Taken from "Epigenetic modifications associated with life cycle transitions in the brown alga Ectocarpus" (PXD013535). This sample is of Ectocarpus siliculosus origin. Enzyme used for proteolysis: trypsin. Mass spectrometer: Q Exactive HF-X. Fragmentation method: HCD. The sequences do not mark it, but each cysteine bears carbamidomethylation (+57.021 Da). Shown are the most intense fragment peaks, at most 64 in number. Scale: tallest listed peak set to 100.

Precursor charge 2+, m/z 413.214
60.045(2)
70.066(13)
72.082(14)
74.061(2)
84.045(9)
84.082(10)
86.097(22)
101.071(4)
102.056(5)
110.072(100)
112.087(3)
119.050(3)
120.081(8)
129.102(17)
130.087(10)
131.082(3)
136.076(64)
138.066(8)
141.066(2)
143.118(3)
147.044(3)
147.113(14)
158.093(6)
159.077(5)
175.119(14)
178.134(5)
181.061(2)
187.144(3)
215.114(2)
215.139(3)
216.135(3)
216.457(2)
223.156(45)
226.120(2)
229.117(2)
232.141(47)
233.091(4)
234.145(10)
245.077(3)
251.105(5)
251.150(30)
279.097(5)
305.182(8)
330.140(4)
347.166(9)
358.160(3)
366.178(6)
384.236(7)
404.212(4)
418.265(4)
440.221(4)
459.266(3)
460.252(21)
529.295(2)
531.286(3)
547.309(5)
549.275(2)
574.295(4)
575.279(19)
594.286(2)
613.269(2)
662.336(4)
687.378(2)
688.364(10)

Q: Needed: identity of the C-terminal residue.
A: Residue: arginine (R).

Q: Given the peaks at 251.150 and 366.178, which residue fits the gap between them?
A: The distance between the peaks is 115.028, which fits the residue mass of aspartate (D), 115.027.

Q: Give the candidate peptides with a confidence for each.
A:
- HLDLN(deam)GR - 0.99

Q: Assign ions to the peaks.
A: Imm-L/I = 86.097 | Imm-H = 110.072 | Imm-R-17 = 112.087 | y1-17 = 158.093 | y1 = 175.119 | y2-17 = 215.114 | a2 = 223.156 | int. LD = 229.117 | y2 = 232.141 | b2 = 251.150 | y3-17 = 330.140 | y3 = 347.166 | b3 = 366.178 | prec-18^2+ = 404.212 | y4 = 460.252 | y5 = 575.279 | b5 = 594.286 | y6 = 688.364

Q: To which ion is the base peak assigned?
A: You are looking at Imm-H at m/z 110.072, which corresponds to the immonium ion of histidine.